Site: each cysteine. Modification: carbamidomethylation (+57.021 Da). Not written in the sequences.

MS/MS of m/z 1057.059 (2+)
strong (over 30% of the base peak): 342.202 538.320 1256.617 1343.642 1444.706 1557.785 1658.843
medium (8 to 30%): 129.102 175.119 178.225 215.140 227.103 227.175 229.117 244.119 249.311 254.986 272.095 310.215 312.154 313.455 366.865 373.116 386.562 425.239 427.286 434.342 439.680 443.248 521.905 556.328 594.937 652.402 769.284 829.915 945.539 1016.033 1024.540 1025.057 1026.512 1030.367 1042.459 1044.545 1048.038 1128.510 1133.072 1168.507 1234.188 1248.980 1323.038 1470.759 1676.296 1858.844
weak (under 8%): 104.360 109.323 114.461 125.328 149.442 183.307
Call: LDLLTITSPDNLREGAEQK
Confidence: high, 90%
Next best: none
Modifications: none
Explained intensity: 56%
Order not fixed by the main ion series: L1-D2, P9-D10, N11-K19
Peak annotations: 1044.55 (y9) | 1256.62 (y11 +PD) | 1343.64 (y12 +S) | 1444.71 (y13 +T) | 1557.79 (y14 +I) | 1658.84 (y15 +T) | 829.92 (y15 2+) | 229.12 (b2 +LD) | 342.20 (b3 +L) | 556.33 (b5 +LT) | 129.10 (y1-H2O) | 538.32 (b5-H2O) | 1048.04 (p-H2O 2+) | 215.14 (internal LT) | 227.18 (internal LL) | 443.25 (internal DLLT)

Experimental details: Experimental condition: run type: standard. Acquired with HCD fragmentation. Origin: chemical peptide synthesis.